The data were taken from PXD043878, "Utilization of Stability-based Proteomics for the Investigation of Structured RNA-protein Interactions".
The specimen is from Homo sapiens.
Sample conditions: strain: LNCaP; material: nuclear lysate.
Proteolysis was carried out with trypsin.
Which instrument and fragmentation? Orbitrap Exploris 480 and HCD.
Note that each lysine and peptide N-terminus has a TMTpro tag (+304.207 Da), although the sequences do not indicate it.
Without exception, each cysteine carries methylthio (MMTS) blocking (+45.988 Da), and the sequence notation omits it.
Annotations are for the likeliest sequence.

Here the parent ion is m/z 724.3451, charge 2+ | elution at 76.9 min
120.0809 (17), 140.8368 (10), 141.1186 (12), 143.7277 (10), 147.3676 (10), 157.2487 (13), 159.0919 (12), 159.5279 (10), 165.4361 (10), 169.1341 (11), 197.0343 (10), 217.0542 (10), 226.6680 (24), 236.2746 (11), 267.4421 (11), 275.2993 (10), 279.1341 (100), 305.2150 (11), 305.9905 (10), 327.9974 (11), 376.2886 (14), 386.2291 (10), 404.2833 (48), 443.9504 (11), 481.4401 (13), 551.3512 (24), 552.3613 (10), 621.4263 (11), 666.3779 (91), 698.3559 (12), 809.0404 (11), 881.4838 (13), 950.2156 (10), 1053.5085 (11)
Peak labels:
y2: 279.1341
b1: 404.2833
b2: 551.3512
b3: 666.3779
a1: 376.2886
imm(F): 120.0809
intact tag: 305.2150
First choice: VFDPSCGLPY (very weak)
Precursor neutral mass: 1446.676 Da